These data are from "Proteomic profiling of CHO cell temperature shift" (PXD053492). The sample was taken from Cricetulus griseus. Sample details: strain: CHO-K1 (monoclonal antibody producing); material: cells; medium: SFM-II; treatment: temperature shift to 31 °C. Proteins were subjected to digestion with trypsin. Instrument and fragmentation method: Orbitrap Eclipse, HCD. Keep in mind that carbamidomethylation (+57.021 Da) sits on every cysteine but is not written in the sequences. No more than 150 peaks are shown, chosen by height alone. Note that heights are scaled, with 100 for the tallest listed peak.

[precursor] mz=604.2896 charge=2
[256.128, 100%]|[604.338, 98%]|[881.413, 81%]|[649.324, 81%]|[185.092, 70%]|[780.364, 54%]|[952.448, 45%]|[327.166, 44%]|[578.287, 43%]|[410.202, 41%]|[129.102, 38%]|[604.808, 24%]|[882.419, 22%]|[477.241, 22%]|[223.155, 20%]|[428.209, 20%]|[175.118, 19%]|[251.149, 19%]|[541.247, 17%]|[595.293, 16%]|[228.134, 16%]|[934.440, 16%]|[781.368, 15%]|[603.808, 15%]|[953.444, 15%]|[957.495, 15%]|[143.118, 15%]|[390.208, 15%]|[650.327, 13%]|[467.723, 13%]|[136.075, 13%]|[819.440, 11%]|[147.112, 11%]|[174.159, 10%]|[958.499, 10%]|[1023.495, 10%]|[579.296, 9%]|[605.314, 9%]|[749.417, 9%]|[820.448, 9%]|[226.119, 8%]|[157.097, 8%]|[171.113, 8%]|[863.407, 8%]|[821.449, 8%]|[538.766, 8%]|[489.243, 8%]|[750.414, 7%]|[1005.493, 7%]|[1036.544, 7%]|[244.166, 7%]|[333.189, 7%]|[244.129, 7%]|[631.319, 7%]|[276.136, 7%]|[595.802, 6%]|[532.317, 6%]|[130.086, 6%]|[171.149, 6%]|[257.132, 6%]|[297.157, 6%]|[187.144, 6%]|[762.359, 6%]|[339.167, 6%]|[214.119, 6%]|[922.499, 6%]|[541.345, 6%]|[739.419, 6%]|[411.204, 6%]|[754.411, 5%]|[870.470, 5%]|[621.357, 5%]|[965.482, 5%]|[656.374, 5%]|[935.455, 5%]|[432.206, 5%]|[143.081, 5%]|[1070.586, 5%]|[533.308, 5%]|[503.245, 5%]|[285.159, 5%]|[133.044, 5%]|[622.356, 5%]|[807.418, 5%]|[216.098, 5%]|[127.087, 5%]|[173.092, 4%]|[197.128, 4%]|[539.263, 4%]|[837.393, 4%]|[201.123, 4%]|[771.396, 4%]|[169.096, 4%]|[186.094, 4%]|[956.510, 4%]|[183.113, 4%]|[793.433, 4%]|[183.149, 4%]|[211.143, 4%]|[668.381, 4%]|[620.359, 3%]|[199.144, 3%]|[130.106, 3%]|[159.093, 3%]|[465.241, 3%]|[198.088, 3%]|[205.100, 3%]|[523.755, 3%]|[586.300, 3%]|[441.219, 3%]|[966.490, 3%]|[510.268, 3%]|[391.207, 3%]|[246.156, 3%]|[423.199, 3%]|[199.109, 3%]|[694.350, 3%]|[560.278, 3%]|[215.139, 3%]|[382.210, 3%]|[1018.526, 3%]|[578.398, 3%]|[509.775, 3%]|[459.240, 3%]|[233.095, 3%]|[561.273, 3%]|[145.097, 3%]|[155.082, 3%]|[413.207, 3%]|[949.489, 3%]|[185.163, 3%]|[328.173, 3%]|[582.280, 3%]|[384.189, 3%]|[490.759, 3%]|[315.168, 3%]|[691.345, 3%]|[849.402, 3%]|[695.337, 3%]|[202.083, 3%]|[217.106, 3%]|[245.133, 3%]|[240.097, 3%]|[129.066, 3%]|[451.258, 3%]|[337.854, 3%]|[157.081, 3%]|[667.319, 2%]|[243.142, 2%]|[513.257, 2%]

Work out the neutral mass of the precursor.
Evaluating 2 × (m/z − 1.00728) gives 1206.565 Da.

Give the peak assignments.
175.118	y1 +R
246.156	y2 +A
333.189	y3 +S
390.208	y4 +G
477.241	y5 +S
578.287	y6 +T
649.324	y7 +A
780.364	y8 +M
881.413	y9 +T
952.448	y10 +A
1023.495	y11 +A
185.092	b2 +[Acetyl]-AA
256.128	b3 +A
327.166	b4 +A
428.209	b5 +T
560.278	y6-H2O
631.319	y7-H2O
762.359	y8-H2O
863.407	y9-H2O
432.206	y9-H2O 2+
934.440	y10-H2O
467.723	y10-H2O 2+
503.245	y11-H2O 2+
410.202	b5-H2O
541.247	b6-H2O
157.097	a2
228.134	a3
143.081	internal-AA
145.097	internal-AT-CO
155.082	internal-AT-H2O
173.092	internal-AT
198.088	internal-GSA-H2O
205.100	internal-TM-CO
214.119	internal-AAA
216.098	internal-GSA
226.119	internal-AAT-H2O
233.095	internal-TM
244.129	internal-AAT
315.168	internal-AAAT
186.094	b2 13C
245.133	internal-AAT 13C
257.132	b3 13C
328.173	b4 13C
411.204	b5-H2O 13C
650.327	y7 13C
781.368	y8 13C
882.419	y9 13C
953.444	y10 13C

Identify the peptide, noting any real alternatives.
[Acetyl]-AAAATMATSGSAR (confident)